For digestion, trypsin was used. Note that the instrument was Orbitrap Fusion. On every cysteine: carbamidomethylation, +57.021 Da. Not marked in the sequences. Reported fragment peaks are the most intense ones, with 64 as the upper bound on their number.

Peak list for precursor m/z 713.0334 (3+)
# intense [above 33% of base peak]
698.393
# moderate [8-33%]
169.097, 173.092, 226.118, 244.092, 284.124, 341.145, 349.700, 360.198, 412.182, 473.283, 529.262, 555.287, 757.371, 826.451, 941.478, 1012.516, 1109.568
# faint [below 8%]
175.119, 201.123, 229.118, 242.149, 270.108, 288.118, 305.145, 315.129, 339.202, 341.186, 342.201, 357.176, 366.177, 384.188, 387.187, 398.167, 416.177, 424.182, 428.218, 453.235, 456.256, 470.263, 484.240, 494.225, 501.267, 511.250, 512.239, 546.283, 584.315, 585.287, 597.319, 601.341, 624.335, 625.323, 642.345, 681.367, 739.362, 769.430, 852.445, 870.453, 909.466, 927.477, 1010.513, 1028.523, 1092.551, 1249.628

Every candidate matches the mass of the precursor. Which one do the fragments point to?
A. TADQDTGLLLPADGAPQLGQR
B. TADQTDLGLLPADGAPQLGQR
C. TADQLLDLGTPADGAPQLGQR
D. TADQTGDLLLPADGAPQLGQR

C; TADQLLDLGTPADGAPQLGQR. In terms of matched b and y ions, the counts are 16 for A, 16 for B, 21 for C and 16 for D.

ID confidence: 0.99
Annotation:
175.119 y1 +R
360.198 y3 +GQ
473.283 y4 +L
601.341 y5 +Q
698.393 y6 +P
349.700 y6 2+
769.430 y7 +A
826.451 y8 +G
941.478 y9 +D
1012.516 y10 +A
1109.568 y11 +P
555.287 y11 2+
173.092 b2 +TA
288.118 b3 +D
416.177 b4 +Q
529.262 b5 +L
642.345 b6 +L
757.371 b7 +D
870.453 b8 +L
927.477 b9 +G
1028.523 b10 +T
456.256 y4-NH3
584.315 y5-NH3
681.367 y6-NH3
341.186 y6-NH3 2+
1092.551 y11-NH3
546.283 y11-H2O 2+
1249.628 y13-H2O
270.108 b3-H2O
398.167 b4-H2O
511.250 b5-H2O
512.239 b5-NH3
624.335 b6-H2O
625.323 b6-NH3
739.362 b7-H2O
852.445 b8-H2O
909.466 b9-H2O
1010.513 b10-H2O
501.267 a5
169.097 internal-PA
201.123 internal-LD-CO
226.118 internal-PQ
229.118 internal-LD
242.149 internal-QL
244.092 internal-DQ
284.124 internal-PAD
315.129 internal-ADQ
339.202 internal-PQL
341.145 internal-PADG
342.201 internal-LLD
357.176 internal-DQL
387.187 internal-DLGT
412.182 internal-PADGA
470.263 internal-DQLL